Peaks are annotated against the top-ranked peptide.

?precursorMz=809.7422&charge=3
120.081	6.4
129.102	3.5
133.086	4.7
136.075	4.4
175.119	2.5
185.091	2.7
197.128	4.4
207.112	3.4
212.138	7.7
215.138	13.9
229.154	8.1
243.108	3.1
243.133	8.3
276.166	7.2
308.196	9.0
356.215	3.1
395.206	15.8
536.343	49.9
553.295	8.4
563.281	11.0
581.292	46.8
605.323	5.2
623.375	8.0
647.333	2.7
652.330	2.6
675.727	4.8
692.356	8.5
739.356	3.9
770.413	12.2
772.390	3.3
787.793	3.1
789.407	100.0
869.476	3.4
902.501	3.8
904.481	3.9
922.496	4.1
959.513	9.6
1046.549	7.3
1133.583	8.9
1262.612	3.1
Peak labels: y1+ 175.119; y2+ 276.166; y6+ 692.356; y7+ 789.407; y7++ 395.206; y8+ 902.501; y9+ 959.513; y10+ 1046.549; y11+ 1133.583; y12+ 1262.612; b2+ 243.133; b5+ 605.323; b8+ 922.496; b11++ 647.333; y7-NH3+ 772.390; b8-H2O+ 904.481; a2+ 215.138; PS internal 185.091; NQ internal 243.108; imm(F) 120.081
Potential peptides:
- EIFSKGFLNQESSGIPSSLETR as its M+1 isotope 0.90
Mods: none
Elemental formula: C106H168N28O37
Theoretical neutral mass: 2425.2125 Da
Matched intensity: 52%
Bond coverage: 12 of 21
From protein: Polyunsaturated fatty acid lipoxygenase ALOX15B (ALOX15B, O15296)
Protein's organism: Homo sapiens
Neutral mass: 2426.205 Da (M+1 peak)
Order not fixed by the main ion series: E1-I2, F3-K5, G6-L8, N9-Q10, S17-E20

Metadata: Sample from Homo sapiens. The peptides result from digestion with trypsin. The data were collected using HCD fragmentation.